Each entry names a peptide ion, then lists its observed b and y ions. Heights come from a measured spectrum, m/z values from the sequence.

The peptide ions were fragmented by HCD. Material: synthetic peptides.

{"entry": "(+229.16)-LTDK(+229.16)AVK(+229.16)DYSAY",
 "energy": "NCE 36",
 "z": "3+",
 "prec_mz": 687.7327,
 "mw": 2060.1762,
 "peakList": {"559.329": [100, "b3"], "751.935": [95, "y9 2+"], "859.972": [45, "y11 2+"], "343.254": [31, "b1"], "975.498": [31, "y6"], "1074.567": [21, "y7"], "779.992": [19, "b8 2+"], "1145.604": [19, "y8"], "494.316": [17, "b5 2+"], "543.850": [17, "b6 2+"], "809.448": [17, "y10 2+"], "182.081": [14, "y1"], "458.797": [14, "b4 2+"], "861.524": [14, "b9 2+"], "987.624": [12, "b5"], "444.302": [10, "b2"], "1086.692": [10, "b6"]}}

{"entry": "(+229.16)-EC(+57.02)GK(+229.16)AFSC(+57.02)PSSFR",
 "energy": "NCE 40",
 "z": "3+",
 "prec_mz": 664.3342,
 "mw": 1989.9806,
 "peakList": {"175.119": [100, "y1"], "593.304": [60, "y5"], "699.849": [44, "b8 2+"], "359.213": [39, "b1"], "619.834": [36, "b7 2+"], "502.784": [32, "b5 2+"], "840.367": [30, "y7"], "987.435": [29, "y8"], "1058.472": [27, "y9"], "576.318": [26, "b6 2+"], "908.942": [25, "b12 2+"], "467.265": [23, "b4 2+"], "816.895": [22, "y12 2+"], "753.335": [17, "y6"], "791.892": [15, "b10 2+"], "519.243": [13, "b2"], "322.187": [12, "y2"], "409.219": [9, "y3"], "736.880": [7, "y11 2+"], "708.369": [5, "y10 2+"], "496.251": [4, "y4"]}}

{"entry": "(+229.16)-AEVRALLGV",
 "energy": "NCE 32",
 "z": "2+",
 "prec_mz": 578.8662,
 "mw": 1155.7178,
 "peakList": {"430.250": [100, "b2"], "491.816": [90, "b7 2+"], "727.482": [87, "y7"], "520.327": [77, "b8 2+"], "343.213": [65, "b4 2+"], "435.274": [44, "b6 2+"], "175.108": [42, "y2"], "301.207": [31, "b1"], "288.192": [26, "y3"], "378.732": [23, "b5 2+"], "856.525": [20, "y8"], "628.414": [16, "y6"], "118.086": [10, "y1"], "869.541": [6, "b6"], "685.419": [3, "b4"]}}

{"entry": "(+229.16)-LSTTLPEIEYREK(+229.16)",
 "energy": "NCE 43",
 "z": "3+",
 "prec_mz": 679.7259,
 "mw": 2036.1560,
 "peakList": {"376.276": [100, "y1"], "632.382": [97, "b4"], "412.745": [80, "y4 2+"], "505.318": [71, "y2"], "745.466": [67, "b5"], "343.254": [59, "b1"], "1292.705": [49, "y8"], "531.334": [43, "b3"], "430.286": [38, "b2"], "646.856": [36, "y8 2+"], "533.808": [34, "y6 2+"], "971.561": [21, "b7"], "331.213": [20, "y3 2+"], "824.483": [20, "y4"], "847.962": [11, "y12 2+"], "703.398": [10, "y9 2+"], "766.930": [9, "b11 2+"], "1066.609": [8, "y6"], "831.451": [6, "b12 2+"], "953.525": [6, "y5"], "477.266": [5, "y5 2+"], "1405.789": [5, "y9"], "661.419": [4, "y3"], "753.922": [4, "y10 2+"], "1195.652": [4, "y7"], "1213.688": [3, "b9"], "1506.837": [3, "y10"]}}

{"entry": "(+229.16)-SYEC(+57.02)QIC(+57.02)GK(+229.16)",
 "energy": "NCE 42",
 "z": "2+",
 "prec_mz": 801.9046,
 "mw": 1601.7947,
 "peakList": {"593.328": [100, "y3"], "317.202": [97, "b1"], "897.397": [67, "b5"], "609.308": [64, "b3"], "433.297": [61, "y2"], "769.339": [48, "b4"], "480.266": [45, "b2"], "376.276": [37, "y1"], "706.412": [37, "y4"], "1010.481": [19, "b6"], "994.501": [16, "y6"], "834.471": [10, "y5"], "1123.544": [7, "y7"], "1170.512": [5, "b7"], "1286.607": [3, "y8"]}}

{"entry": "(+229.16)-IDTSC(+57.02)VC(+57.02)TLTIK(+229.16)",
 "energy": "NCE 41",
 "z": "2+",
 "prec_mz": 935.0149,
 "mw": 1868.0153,
 "peakList": {"458.281": [100, "b2"], "376.276": [90, "y1"], "806.392": [54, "b5"], "343.254": [35, "b1"], "489.360": [33, "y2"], "590.407": [33, "y3"], "905.460": [28, "b6"], "559.329": [25, "b3"], "646.361": [25, "b4"], "1065.491": [21, "b7"], "703.492": [14, "y4"], "1166.538": [13, "b8"], "804.539": [11, "y5"], "964.570": [10, "y6"], "1279.622": [7, "b9"], "532.323": [3, "y7 2+"], "1063.638": [3, "y7"], "1411.749": [3, "y10"], "1526.776": [2, "y11"]}}

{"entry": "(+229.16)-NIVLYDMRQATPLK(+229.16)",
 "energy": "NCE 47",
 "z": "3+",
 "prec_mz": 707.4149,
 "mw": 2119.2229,
 "peakList": {"344.213": [100, "b1"], "376.276": [61, "y1"], "457.297": [57, "b2"], "556.366": [47, "b3"], "586.413": [33, "y3"], "669.450": [19, "b4"], "489.360": [12, "y2"], "947.540": [10, "b6"], "587.352": [8, "y8 2+"], "687.460": [5, "y4"], "816.443": [5, "b12 2+"], "293.710": [3, "y3 2+"], "832.513": [3, "b5"], "758.497": [2, "y5"], "886.556": [2, "y6"], "521.832": [1, "y7 2+"], "617.844": [1, "b8 2+"], "1078.580": [1, "b7"]}}

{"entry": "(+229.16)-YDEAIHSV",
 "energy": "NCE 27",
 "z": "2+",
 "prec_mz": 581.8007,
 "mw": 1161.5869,
 "peakList": {"479.745": [100, "b6 2+"], "821.424": [85, "b5"], "523.261": [66, "b7 2+"], "342.177": [39, "y3"], "708.340": [22, "b4"], "508.260": [9, "b2"], "205.118": [6, "y2"], "637.303": [5, "b3"], "958.483": [4, "b6"], "455.261": [2, "y4"], "655.341": [2, "y6"], "393.234": [1, "b1"], "526.298": [1, "y5"]}}

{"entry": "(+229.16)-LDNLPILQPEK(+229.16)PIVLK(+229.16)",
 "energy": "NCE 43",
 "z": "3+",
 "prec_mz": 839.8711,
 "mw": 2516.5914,
 "peakList": {"572.324": [100, "b3"], "685.408": [88, "b4"], "458.281": [70, "b2"], "798.565": [60, "y5"], "376.276": [48, "y1"], "489.360": [35, "y2"], "895.545": [33, "b6"], "588.428": [24, "y3"], "691.463": [23, "y8 2+"], "343.254": [19, "b1"], "782.461": [17, "b5"], "1008.629": [17, "b7"], "1136.688": [13, "b8"], "1381.918": [10, "y8"], "578.415": [9, "y6 2+"], "860.524": [6, "b11 2+"], "1155.823": [5, "y6"], "701.512": [4, "y4"], "755.492": [3, "y9 2+"], "812.034": [3, "y10 2+"], "917.103": [3, "y12 2+"], "1362.783": [2, "b10"]}}

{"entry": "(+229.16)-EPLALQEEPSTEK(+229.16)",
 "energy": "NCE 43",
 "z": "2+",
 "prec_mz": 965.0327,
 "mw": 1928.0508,
 "peakList": {"359.213": [100, "b1"], "790.451": [51, "y5"], "640.387": [43, "b4"], "376.276": [41, "y1"], "569.350": [39, "b3"], "456.266": [27, "b2"], "505.318": [17, "y2"], "753.471": [14, "b5"], "606.366": [12, "y3"], "881.529": [8, "b6"], "693.398": [7, "y4"], "919.493": [6, "y6"], "1010.572": [6, "b7"], "1048.536": [5, "y7"], "1139.615": [3, "b8"], "1176.595": [2, "y8"], "1289.679": [2, "y9"], "1360.716": [2, "y10"]}}

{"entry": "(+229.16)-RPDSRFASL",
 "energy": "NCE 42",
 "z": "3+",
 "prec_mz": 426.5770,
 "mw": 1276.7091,
 "peakList": {"299.679": [100, "b3 2+"], "132.102": [51, "y1"], "193.639": [26, "b1 2+"], "219.134": [25, "y2"], "680.373": [22, "y6"], "343.195": [11, "b4 2+"], "386.271": [8, "b1"], "421.246": [8, "b5 2+"], "598.351": [8, "b3"], "685.383": [8, "b4"], "892.452": [7, "y8"], "795.400": [4, "y7"], "242.166": [3, "b2 2+"], "446.730": [3, "y8 2+"], "483.324": [3, "b2"], "494.780": [3, "b6 2+"], "530.298": [3, "b7 2+"], "593.341": [1, "y5"]}}

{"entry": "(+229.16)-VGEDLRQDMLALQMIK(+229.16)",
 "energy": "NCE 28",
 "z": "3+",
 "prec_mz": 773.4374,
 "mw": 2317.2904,
 "peakList": {"844.991": [100, "y12 2+"], "630.330": [75, "b4"], "571.804": [33, "b8 2+"], "376.276": [25, "y1"], "620.400": [17, "y3"], "729.385": [17, "b11 2+"], "785.927": [17, "b12 2+"], "849.956": [17, "b13 2+"], "489.360": [8, "y2"], "748.459": [8, "y4"], "915.476": [8, "b14 2+"]}}